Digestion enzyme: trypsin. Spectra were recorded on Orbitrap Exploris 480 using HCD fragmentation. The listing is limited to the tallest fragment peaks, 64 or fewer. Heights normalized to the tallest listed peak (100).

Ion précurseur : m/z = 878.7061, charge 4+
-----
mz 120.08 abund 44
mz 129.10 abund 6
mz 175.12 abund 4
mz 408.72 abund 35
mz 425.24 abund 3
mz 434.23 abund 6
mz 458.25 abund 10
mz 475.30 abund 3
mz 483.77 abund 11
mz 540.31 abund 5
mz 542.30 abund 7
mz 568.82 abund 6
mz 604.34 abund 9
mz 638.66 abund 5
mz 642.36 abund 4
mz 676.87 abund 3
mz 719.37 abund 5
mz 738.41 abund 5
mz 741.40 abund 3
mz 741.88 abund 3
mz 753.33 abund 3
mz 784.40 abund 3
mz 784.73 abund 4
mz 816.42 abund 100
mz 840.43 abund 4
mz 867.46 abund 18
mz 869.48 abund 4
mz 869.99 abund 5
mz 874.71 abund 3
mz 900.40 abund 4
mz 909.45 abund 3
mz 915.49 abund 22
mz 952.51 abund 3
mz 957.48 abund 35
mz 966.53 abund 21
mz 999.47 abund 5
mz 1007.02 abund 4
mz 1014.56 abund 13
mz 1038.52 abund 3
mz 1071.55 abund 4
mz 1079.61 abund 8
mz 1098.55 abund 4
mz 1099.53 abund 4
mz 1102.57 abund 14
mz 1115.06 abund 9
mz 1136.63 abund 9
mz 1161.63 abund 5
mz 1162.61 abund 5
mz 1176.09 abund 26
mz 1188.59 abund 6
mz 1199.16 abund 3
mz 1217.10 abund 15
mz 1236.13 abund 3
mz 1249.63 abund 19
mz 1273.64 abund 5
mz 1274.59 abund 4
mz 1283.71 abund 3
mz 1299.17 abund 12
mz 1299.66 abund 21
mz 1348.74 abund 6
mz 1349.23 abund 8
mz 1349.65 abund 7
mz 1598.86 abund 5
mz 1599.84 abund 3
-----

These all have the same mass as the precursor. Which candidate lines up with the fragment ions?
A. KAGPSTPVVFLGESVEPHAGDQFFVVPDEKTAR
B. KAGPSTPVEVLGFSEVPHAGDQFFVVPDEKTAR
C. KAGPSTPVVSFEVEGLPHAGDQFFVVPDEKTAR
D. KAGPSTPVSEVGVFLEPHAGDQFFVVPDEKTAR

B fits best. b and y ions with a match: 27 for A, 39 for B, 23 for C and 23 for D.

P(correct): 99%
Interpreted peaks: imm. F 120.08, y1 175.12, y7++ 408.72, b9++ 434.23, y8++ 458.25, y4 475.30, b10++ 483.77, b11++ 540.31, b6 542.30, b12++ 568.82, y5 604.34, y17+++ 638.66, b13++ 642.36, b14-H2O++ 676.87, y6 719.37, b8 738.41, b15-H2O++ 741.40, b15-NH3++ 741.88, b23+++ 784.40, b23+++ 13C 784.73, y7 816.42, y15++ 840.43, b9 867.46, y8 915.49, b19++ 952.51, y17++ 957.48, b10 966.53, y18++ 1007.02, y9 1014.56, b21++ 1038.52, y19++ 1071.55, b11 1079.61, b22++ 1102.57, y20++ 1115.06, b12 1136.63, y10 1161.63, b23++ 1176.09, y21++ 1188.59, y22++ 1217.10, b24++ 1249.63, y23++ 1273.64, b13 1283.71, b25++ 1299.17, b25++ 13C 1299.66, b16 1598.86